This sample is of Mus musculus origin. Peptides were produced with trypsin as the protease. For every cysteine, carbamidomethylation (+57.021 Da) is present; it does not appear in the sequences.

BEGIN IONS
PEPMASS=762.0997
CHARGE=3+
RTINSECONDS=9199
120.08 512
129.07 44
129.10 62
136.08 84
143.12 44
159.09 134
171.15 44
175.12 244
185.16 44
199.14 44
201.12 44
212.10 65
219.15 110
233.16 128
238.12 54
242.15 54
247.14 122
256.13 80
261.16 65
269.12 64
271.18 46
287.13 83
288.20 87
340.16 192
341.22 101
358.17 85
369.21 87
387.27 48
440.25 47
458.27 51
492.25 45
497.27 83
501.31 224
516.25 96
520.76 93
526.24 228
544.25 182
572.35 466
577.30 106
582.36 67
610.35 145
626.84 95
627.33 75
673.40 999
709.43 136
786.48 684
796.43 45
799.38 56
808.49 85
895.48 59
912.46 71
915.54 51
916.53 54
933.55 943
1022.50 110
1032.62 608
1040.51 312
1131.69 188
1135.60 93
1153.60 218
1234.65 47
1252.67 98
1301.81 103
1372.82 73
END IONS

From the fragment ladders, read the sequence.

Precursor neutral mass is 2283.277 Da (m/z 762.0997, charge state 3+).

y ions: C-terminus first, starting mass water plus a proton (19.018):
y1 175.12: +156.10 = R
y2 288.20: +113.08 = L/I
y3 387.27: +99.07 = V
y4 501.31: +114.04 = N
y5 572.35: +71.04 = A
y6 673.40: +101.05 = T
y7 786.48: +113.08 = L/I
y8 933.55: +147.07 = F
y9 1032.62: +99.07 = V
y10 1131.69: +99.07 = V
y 1372.82: +241.13 = a gap that could be L/I + Q
MH+ minus the last y ion: 911.46 = a gap (residues unknown)

Take a proton (1.007) as the start and read the b series from the N-terminus:
b 129.07: +128.06 = a gap that could be Q, or A + G
b 287.13: +158.06 = a gap that could be A + S, or G + T
b 358.17: +71.04 = A
b 544.25: +186.08 = W
b 799.38: +255.13 = a gap (residues unknown)
b 912.46: +113.08 = L/I
b 1040.51: +128.05 = a gap that could be Q, or A + G
b 1153.60: +113.09 = L/I
b 1252.67: +99.07 = V

The steps fix [128.06][158.06]AW[255.13]L[128.05]LVVFLTANVLR, where a mass stands for residues that they leave open. Any L could be I.

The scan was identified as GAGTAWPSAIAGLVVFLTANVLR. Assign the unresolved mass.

128.06 = GA (calculated 128.059)
158.06 = GT (calculated 158.069)
255.13 = PSA (calculated 255.122)
128.05 = AG (calculated 128.059)
Total: 2283.274 Da calculated, 2283.277 Da from the precursor.

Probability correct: 99%
Assigned peaks: y6 = 673.40, y8 = 933.55, y7 = 786.48, y9 = 1032.62, immonium F = 120.08, y5 = 572.35, b12 = 1040.51, y1 = 175.12, b6-H2O = 526.24, y4 = 501.31, b13 = 1153.60, b5-H2O = 340.16, y10 = 1131.69, b6 = 544.25, immonium W = 159.09, internal FL-CO = 233.16, internal VF = 247.14, b12-H2O = 1022.50, internal VF-CO = 219.15, internal AGLV = 341.22, b14 = 1252.67, a6 = 516.25, b13-H2O = 1135.60, internal PSAI = 369.21, y2 = 288.20, b5 = 358.17, internal PSAIAG = 497.27, b4 = 287.13, internal PSA = 256.13, y13 = 1372.82, b10 = 912.46, internal FL = 261.16, b4-H2O = 269.12, b9 = 799.38, y8-NH3 = 916.53, internal PSA-H2O = 238.12, internal IAG = 242.15, y8-H2O^2 = 458.27, y8-H2O = 915.54, y3 = 387.27, internal PSAIA = 440.25, b14-H2O = 1234.65, y2-NH3 = 271.18, internal VV = 199.14, b2 = 129.07, internal VV-CO = 171.15